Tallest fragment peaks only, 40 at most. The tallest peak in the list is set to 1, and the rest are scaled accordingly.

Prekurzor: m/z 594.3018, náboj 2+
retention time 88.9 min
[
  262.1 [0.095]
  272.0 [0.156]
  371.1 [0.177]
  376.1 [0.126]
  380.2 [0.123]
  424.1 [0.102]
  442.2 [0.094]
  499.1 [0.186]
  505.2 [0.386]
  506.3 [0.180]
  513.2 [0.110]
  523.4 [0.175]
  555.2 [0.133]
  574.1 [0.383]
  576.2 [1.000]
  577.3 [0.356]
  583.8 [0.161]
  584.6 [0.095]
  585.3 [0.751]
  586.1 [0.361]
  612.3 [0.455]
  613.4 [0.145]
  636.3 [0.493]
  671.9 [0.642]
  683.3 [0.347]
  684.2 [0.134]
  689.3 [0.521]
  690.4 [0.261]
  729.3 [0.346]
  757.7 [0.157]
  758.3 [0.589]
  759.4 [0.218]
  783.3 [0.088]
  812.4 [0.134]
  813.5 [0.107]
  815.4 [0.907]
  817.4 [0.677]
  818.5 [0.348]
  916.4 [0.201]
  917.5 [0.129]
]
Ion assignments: {"262.1": "y2", "376.1": "y3", "505.2": "y4", "576.2": "y5", "689.3": "y6", "817.4": "y7", "916.4": "y8", "523.4": "y9^2", "272.0": "b3", "371.1": "b4", "499.1": "b5", "612.3": "b6", "683.3": "b7", "812.4": "b8", "585.3": "precursor-H2O^2", "577.3": "y5 13C", "613.4": "b6 13C", "684.2": "b7 13C", "690.4": "y6 13C", "818.5": "y7 13C", "917.5": "y8 13C"}
Proposed peptides:
- AAEVQIAENSR (confidence 0.99)
Error: -4.3 ppm; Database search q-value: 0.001

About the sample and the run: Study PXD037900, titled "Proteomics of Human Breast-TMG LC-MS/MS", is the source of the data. The study characterises the proteome of decellularized normal human breast tissue extracellular matrix and the tissue matrix gel hydrogel derived from it, to check that the hydrogel preserves native matrix proteins, especially collagens. Breast tissue from two mastectomy patients was decellularized, freeze-dried and analysed by LC-MS/MS. These runs cover the decellularized matrix samples. Sample conditions: organism: Homo sapiens; material: decellularized breast tissue extracellular matrix; method: nanoLC-MS/MS, LTQ-Orbitrap Elite. Proteins were cut into peptides with trypsin. Fragmentation was done with CID. Fragment tolerance: 0.5 m/z.